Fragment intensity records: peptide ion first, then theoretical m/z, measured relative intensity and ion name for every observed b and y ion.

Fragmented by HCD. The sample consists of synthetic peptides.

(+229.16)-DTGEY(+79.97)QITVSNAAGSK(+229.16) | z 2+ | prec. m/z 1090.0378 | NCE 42
345.197 | 100 [b1]; 376.276 | 47 [y1]; 446.245 | 31 [b2]; 463.308 | 32 [y2]; 503.266 | 26 [b3]; 520.329 | 60 [y3]; 591.366 | 40 [y4]; 632.309 | 67 [b4]; 662.403 | 21 [y5]; 776.446 | 13 [y6]
863.478 | 28 [y7]; 875.339 | 23 [b5]; 962.547 | 8 [y8]; 1003.397 | 36 [b6]; 1063.594 | 13 [y9]; 1116.481 | 7 [b7]; 1176.679 | 2 [y10]

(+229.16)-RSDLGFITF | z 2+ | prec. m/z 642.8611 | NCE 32
166.086 | 29 [y1]; 267.134 | 74 [y2]; 351.211 | 4 [b4++]; 379.722 | 14 [b5++]; 380.218 | 8 [y3]; 386.271 | 4 [b1]; 453.256 | 100 [b6++]; 473.303 | 2 [b2]; 509.798 | 92 [b7++]; 560.322 | 66 [b8++]
588.330 | 29 [b3]; 697.392 | 2 [y6]; 701.414 | 6 [b4]; 758.436 | 19 [b5]; 905.504 | 92 [b6]; 1018.588 | 44 [b7]; 1119.636 | 6 [b8]

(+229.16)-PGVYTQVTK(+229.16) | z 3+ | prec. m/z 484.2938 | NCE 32
239.165 | 2 [y2++]; 376.276 | 28 [y1]; 403.253 | 1 [y5++]; 477.323 | 100 [y2]; 576.392 | 82 [y3]; 646.376 | 15 [b4]; 704.450 | 23 [y4]; 805.498 | 17 [y5]; 875.482 | 2 [b6]

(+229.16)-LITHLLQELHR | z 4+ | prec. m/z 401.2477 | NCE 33
156.593 | 19 [y2++]; 175.119 | 49 [y1]; 213.135 | 15 [y3++]; 312.178 | 89 [y2]; 341.685 | 3 [y5++]; 343.254 | 46 [b1]; 347.726 | 100 [b4++]; 349.202 | 4 [y8+++]; 398.227 | 8 [y6++]; 404.268 | 71 [b5++]
425.262 | 31 [y3]; 454.769 | 3 [y7++]; 456.338 | 38 [b2]; 460.810 | 25 [b6++]; 523.299 | 5 [y8++]; 524.839 | 16 [b7++]; 554.305 | 22 [y4]; 557.386 | 47 [b3]; 589.361 | 6 [b8++]; 682.363 | 17 [y5]
694.445 | 20 [b4]; 795.447 | 10 [y6]; 807.529 | 4 [b5]; 908.531 | 4 [y7]; 920.613 | 2 [b6]

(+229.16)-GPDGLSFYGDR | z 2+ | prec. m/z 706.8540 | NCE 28
175.119 | 60 [y1]; 287.192 | 16 [b1]; 290.146 | 1 [y2]; 347.167 | 2 [y3]; 499.271 | 100 [b3]; 510.231 | 3 [y4]; 556.293 | 3 [b4]; 657.299 | 3 [y5]; 669.377 | 9 [b5]; 744.331 | 5 [y6]
756.409 | 9 [b6]; 903.477 | 13 [b7]; 914.437 | 65 [y8]; 1066.541 | 7 [b8]; 1123.562 | 2 [b9]; 1126.516 | 9 [y10]; 1238.589 | 28 [b10]

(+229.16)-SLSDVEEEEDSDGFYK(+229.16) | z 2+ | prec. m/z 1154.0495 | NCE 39
317.202 | 44 [b1]; 376.276 | 45 [y1]; 430.286 | 21 [b2]; 517.318 | 14 [b3]; 539.339 | 32 [y2]; 632.345 | 100 [b4]; 686.407 | 8 [y3]; 731.414 | 18 [b5]; 743.429 | 63 [y4]; 858.456 | 6 [y5]
860.456 | 24 [b6]; 945.488 | 23 [y6]; 989.499 | 14 [b7]; 1060.515 | 6 [y7]; 1118.542 | 8 [b8]; 1189.557 | 5 [y8]; 1247.584 | 5 [b9]; 1318.600 | 6 [y9]; 1362.611 | 10 [b10]; 1447.643 | 3 [y10]
1449.643 | 2 [b11]; 1564.670 | 6 [b12]; 1576.685 | 2 [y11]; 1621.691 | 1 [b13]; 1675.754 | 2 [y12]; 1768.760 | 1 [b14]

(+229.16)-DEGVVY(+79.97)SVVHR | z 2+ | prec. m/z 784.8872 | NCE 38
175.119 | 100 [y1]; 312.178 | 35 [y2]; 345.197 | 48 [b1]; 411.246 | 15 [y3]; 474.240 | 22 [b2]; 510.315 | 5 [y4]; 531.261 | 19 [b3]; 597.347 | 6 [y5]; 630.330 | 30 [b4]; 729.398 | 30 [b5]
939.445 | 11 [y7]; 1095.535 | 18 [y9]; 1158.528 | 7 [b8]; 1224.577 | 7 [y10]; 1257.597 | 8 [b9]

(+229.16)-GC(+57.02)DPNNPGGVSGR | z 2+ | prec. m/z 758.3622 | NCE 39
175.119 | 8 [y1]; 232.140 | 3 [y2]; 287.192 | 6 [b1]; 319.172 | 3 [y3]; 418.241 | 1 [y4]; 447.222 | 9 [b2]; 475.262 | 3 [y5]; 532.284 | 2 [y6]; 562.249 | 100 [b3]; 629.337 | 19 [y7]
743.379 | 5 [y8]; 773.345 | 7 [b5]; 857.422 | 1 [y9]; 887.388 | 17 [b6]; 954.475 | 92 [y10]; 1041.462 | 2 [b8]; 1069.502 | 1 [y11]; 1098.484 | 3 [b9]

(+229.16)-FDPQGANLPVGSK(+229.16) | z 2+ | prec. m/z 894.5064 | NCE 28
376.276 | 7 [y1]; 377.239 | 10 [b1]; 463.308 | 4 [y2]; 492.266 | 100 [b2]; 520.329 | 15 [y3]; 589.318 | 1 [b3]; 619.398 | 1 [y4]; 648.877 | 7 [y11++]; 706.391 | 2 [y12++]; 716.450 | 43 [y5]
717.377 | 4 [b4]; 774.398 | 3 [b5]; 829.534 | 6 [y6]; 845.435 | 6 [b6]; 943.577 | 5 [y7]; 959.478 | 8 [b7]; 1014.615 | 2 [y8]; 1071.636 | 5 [y9]; 1072.562 | 12 [b8]; 1268.684 | 2 [b10]
1296.747 | 25 [y11]; 1411.774 | 1 [y12]; 1412.737 | 1 [b12]

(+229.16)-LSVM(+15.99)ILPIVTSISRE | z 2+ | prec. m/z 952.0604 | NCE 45
148.060 | 2 [y1]; 304.162 | 9 [y2]; 343.254 | 79 [b1]; 391.194 | 11 [y3]; 430.286 | 100 [b2]; 504.278 | 6 [y4]; 529.355 | 53 [b3]; 591.310 | 14 [y5]; 676.390 | 26 [b4]; 692.357 | 6 [y6]
789.474 | 12 [b5]; 791.426 | 4 [y7]; 902.558 | 9 [b6]; 904.510 | 3 [y8]; 1001.563 | 26 [y9]; 1114.647 | 9 [y10]; 1227.731 | 4 [y11]

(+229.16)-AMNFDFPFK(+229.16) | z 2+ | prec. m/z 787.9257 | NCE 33
301.207 | 53 [b1]; 376.276 | 46 [y1]; 432.248 | 31 [b2]; 523.344 | 7 [y2]; 546.291 | 26 [b3]; 620.397 | 78 [y3]; 693.359 | 12 [b4]; 767.465 | 90 [y4]; 808.386 | 100 [b5]; 882.492 | 12 [y5]
955.455 | 25 [b6]; 1029.561 | 6 [y6]; 1052.507 | 2 [b7]; 1143.604 | 7 [y7]; 1199.576 | 4 [b8]; 1274.644 | 6 [y8]

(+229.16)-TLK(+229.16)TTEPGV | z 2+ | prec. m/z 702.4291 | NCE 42
118.086 | 2 [y1]; 175.108 | 17 [y2]; 272.160 | 81 [y3]; 331.218 | 57 [b1]; 444.302 | 35 [b2]; 451.807 | 37 [b4++]; 502.331 | 56 [b5++]; 566.853 | 100 [b6++]; 615.379 | 13 [b7++]; 643.890 | 14 [b8++]
801.560 | 15 [b3]; 902.608 | 9 [b4]; 960.556 | 10 [y7]; 1003.655 | 9 [b5]; 1073.640 | 6 [y8]; 1132.698 | 12 [b6]

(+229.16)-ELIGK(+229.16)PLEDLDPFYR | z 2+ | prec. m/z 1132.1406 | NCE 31
175.119 | 5 [y1]; 338.182 | 1 [y2]; 359.213 | 3 [b1]; 472.297 | 4 [b2]; 582.303 | 100 [y4]; 585.381 | 6 [b3]; 727.437 | 2 [b9++]; 810.414 | 12 [y6]; 811.443 | 3 [y11++]; 839.954 | 3 [y12++]
841.492 | 5 [b11++]; 896.496 | 2 [y13++]; 925.441 | 3 [y7]; 953.038 | 5 [y14++]; 999.660 | 15 [b5]; 1045.085 | 2 [b14++]; 1209.797 | 2 [b7]; 1264.621 | 11 [y10]; 1338.840 | 3 [b8]; 1453.867 | 11 [b9]
1678.900 | 3 [y12]; 1681.978 | 33 [b11]